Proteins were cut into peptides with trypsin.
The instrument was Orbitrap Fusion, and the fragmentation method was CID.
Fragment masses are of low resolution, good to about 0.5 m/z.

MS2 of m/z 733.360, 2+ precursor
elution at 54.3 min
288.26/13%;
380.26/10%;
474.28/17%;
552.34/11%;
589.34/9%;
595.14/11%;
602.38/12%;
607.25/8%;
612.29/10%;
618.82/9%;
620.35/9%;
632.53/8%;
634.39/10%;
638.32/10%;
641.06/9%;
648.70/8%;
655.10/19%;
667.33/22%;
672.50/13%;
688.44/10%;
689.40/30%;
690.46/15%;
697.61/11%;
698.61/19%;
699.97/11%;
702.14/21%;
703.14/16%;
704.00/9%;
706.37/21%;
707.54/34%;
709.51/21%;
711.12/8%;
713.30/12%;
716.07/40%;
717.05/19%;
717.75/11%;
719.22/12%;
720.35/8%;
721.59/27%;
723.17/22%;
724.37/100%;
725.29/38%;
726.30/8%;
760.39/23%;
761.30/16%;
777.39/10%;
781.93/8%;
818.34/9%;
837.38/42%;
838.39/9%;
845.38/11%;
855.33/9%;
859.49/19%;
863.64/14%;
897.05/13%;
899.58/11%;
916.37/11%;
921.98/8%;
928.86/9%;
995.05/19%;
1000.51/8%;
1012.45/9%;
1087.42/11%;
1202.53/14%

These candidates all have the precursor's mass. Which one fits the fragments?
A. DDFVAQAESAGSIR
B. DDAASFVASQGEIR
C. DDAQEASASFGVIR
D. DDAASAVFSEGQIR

B
b and y ions that find a matching peak: 3 for A, 11 for B, 3 for C and 5 for D.

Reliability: 99%
Identified fragments: 288.26 (y2); 474.28 (y4); 602.38 (y5); 689.40 (y6); 760.39 (y7); 859.49 (y8); 607.25 (b6); 706.37 (b7); 777.39 (b8); 589.34 (b6-18); 724.37 (precursor-18^2+); 690.46 (y6 isotope)